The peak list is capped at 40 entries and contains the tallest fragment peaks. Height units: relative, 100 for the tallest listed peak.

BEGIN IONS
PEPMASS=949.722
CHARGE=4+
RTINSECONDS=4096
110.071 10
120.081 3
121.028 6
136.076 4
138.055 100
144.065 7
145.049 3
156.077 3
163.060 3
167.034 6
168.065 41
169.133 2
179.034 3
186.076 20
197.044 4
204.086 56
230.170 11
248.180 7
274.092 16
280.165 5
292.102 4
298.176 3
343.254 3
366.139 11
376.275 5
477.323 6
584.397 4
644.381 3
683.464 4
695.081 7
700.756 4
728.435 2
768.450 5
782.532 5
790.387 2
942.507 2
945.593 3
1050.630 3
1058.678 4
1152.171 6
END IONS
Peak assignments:
mz,ion
110.07,immonium H
136.08,immonium Y
138.06,oxonium HexNAc fragment
144.07,oxonium HexNAc fragment
168.07,oxonium HexNAc-2H2O
186.08,oxonium HexNAc-H2O
204.09,oxonium HexNAc
230.17,cleaved tag
343.25,b1+
366.14,oxonium HexHexNAc
376.28,y1+
477.32,y2+
584.40,b3+
683.46,b4+
700.76,Y0+++
768.45,Y1+++
782.53,b5+
945.59,b6+
1050.63,Y0++
1058.68,b7+
1152.17,Y1++
Peptide call: [TMT6plex]-LLQVVYLHSNNITK[TMT6plex], glycosylated (about 1696 Da of glycan, composition uncertain), probable

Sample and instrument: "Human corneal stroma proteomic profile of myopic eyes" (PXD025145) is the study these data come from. organism=Homo sapiens. Digested with trypsin. Fragment spectra were generated by HCD and measured on Q Exactive.